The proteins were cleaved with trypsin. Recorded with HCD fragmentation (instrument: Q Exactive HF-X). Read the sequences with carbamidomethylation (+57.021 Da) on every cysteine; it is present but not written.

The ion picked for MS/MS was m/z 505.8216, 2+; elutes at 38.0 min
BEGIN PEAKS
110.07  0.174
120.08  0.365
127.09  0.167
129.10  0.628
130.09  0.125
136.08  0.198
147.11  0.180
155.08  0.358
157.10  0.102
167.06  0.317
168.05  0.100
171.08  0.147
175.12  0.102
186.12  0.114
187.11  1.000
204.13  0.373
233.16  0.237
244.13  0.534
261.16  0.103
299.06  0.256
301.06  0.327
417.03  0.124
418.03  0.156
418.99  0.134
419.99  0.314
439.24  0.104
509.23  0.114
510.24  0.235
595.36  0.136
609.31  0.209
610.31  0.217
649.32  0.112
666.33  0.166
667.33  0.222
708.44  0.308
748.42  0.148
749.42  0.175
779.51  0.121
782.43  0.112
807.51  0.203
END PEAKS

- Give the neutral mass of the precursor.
  1009.629 Da, i.e. (m/z − 1.00728) × 2.

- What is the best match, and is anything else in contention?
  * RPIEVLVGK [almost certain, 99%]

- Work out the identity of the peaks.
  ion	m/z
y2-NH3	187.11
y1-H2O	129.10
y2	204.13
b6	708.44
b7	807.51
y1	147.11
b5	595.36
y1-NH3	130.09
a7	779.51
y2-H2O	186.12

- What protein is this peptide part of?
  Trehalose 6-phosphate phosphatase (A0A0F7SS07), residues 767 to 775.

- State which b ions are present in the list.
  b5, b6 and b7.

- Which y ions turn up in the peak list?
  y1 and y2.

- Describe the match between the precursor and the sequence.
  Compared with the calculated m/z (505.8215), the error amounts to +0.2 ppm.